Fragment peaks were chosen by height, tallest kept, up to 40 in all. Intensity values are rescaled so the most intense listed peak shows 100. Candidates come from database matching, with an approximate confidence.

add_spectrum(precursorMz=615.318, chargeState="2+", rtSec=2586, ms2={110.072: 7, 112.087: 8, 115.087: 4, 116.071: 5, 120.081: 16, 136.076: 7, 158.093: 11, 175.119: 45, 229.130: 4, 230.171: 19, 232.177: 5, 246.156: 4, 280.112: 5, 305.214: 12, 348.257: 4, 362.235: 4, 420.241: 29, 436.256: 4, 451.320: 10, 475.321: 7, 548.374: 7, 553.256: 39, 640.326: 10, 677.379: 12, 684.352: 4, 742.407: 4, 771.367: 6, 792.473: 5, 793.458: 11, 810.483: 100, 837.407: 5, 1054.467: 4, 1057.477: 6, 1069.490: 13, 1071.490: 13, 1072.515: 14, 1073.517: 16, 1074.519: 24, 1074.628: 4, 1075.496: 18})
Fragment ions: R-NH3 immonium at 112.087, F immonium at 120.081, y(1)-NH3 at 158.093, y(1) at 175.119, y(2)-NH3 at 229.130, y(2) at 246.156, cleaved tag at 305.214, b(1) at 362.235, b(2) at 475.321, y(4) at 553.256, b(4) at 677.379, b(5) at 837.407
Candidates, best first:
1. (tmtpro)-GISDC(cam)FAR, very strong
Chemical formula: C46[13C]7H85N13[15N]2O16S
Calculated mass: 1228.6195 Da
Organism: Arabidopsis thaliana
Precursor neutral mass: 1228.621 Da
Order taken from the database: S3-D4

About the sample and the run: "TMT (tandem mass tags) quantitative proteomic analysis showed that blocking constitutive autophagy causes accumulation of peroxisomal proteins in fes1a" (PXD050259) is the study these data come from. Organism: Arabidopsis thaliana. Sample details: material: seedlings; medium: MS solid medium. The digest was prepared with trypsin. Acquisition details: instrument Q Exactive HF, fragmentation HCD.